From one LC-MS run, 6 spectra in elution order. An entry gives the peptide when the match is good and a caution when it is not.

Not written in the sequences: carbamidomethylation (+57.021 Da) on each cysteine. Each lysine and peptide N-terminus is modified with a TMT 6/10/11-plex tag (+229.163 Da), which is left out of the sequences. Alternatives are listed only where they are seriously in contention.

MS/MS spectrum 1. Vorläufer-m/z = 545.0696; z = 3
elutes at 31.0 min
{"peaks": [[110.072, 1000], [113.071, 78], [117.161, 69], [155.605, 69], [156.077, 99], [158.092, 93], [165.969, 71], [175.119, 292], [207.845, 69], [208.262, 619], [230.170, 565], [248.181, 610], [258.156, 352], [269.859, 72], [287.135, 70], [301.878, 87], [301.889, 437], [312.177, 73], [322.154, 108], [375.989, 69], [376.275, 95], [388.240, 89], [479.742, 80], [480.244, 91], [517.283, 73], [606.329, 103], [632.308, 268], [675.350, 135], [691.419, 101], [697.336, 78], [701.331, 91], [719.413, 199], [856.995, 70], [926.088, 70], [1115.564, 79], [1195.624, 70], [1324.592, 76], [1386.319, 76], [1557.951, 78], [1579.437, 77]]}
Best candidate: not identified

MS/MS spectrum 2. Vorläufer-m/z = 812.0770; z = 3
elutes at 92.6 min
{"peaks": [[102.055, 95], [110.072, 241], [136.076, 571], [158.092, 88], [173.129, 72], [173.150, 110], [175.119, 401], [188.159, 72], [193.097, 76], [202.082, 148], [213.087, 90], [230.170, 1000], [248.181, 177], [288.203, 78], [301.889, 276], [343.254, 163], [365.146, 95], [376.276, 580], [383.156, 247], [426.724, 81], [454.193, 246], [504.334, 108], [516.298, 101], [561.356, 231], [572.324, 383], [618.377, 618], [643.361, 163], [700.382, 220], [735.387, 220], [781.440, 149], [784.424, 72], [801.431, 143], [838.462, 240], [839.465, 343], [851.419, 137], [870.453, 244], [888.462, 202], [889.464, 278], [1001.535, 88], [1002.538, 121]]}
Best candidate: no peptide assigned

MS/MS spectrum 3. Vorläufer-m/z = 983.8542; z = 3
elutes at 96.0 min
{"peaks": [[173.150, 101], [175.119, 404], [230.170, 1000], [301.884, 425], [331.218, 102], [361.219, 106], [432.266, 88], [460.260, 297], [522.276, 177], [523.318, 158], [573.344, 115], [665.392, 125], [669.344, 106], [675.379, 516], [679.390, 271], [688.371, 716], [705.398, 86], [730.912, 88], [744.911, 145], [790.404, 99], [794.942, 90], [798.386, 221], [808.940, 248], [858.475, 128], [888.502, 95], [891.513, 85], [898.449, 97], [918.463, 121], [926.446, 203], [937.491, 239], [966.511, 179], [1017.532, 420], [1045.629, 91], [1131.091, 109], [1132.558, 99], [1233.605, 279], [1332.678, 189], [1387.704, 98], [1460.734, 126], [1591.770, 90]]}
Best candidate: not identified
Some peaks fit a peptide that may have been co-isolated: TEIDKPSQMQVTDVQDNSISVR, charge 3, m/z 983.52; its peaks: y1 175.119, y3 361.219, b2 460.260, b3 573.344, y6 675.379, b4 688.371, y7 790.404, y8 918.463, y9 1017.532, b5 1045.629, y10 1132.558, y11 1233.605, y12 1332.678, y13 1460.734, y14 1591.770

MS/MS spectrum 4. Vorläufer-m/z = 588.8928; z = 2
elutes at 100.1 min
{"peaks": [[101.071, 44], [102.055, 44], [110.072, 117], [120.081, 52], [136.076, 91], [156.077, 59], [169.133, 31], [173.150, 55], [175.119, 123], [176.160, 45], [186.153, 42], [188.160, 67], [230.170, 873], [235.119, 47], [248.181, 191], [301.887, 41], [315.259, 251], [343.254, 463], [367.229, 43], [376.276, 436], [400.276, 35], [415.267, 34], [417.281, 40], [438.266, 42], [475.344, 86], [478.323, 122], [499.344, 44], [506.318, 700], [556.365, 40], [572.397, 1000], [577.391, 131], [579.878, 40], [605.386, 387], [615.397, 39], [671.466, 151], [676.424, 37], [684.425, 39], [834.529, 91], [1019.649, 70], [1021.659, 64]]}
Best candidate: unassigned

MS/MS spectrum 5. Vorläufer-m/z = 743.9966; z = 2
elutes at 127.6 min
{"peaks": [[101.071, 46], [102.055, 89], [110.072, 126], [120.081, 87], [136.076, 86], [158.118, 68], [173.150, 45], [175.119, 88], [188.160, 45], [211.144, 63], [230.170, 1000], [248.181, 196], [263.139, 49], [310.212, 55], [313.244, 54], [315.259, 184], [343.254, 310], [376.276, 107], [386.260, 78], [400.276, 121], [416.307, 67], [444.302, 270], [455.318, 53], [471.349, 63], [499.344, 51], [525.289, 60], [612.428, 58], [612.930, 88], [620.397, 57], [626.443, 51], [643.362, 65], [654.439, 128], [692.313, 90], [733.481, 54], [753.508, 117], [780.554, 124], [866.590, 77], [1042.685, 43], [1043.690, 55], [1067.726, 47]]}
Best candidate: none found

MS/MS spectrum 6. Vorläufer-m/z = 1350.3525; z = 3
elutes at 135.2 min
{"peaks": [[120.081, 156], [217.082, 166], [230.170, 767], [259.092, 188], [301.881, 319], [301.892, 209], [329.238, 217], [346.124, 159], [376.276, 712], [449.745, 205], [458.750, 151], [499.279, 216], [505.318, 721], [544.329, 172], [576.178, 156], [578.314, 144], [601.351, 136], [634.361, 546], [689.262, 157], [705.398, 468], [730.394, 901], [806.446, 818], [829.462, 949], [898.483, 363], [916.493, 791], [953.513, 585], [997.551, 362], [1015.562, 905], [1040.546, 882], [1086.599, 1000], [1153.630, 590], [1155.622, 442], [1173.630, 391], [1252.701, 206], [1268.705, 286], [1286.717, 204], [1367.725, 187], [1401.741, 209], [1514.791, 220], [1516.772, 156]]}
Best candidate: no reliable match

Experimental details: Source organism: Mus musculus. The study examines sex differences in mouse heart proteomes across the genetically diverse Collaborative Cross founder strains, in four core genotypes mice separating hormonal from chromosomal effects, and in embryonic day 9.5 hearts. Adult hearts were quantified with TMT 10-plex sets mixing sexes and strains or genotypes; embryonic hearts were analysed label-free. Conditions of this sample: material: heart; mixed conditions: sexes and strains or genotypes in one TMT set; fraction: 3. The digest was prepared with trypsin. Precursors were fragmented using HCD; instrument: Q Exactive HF.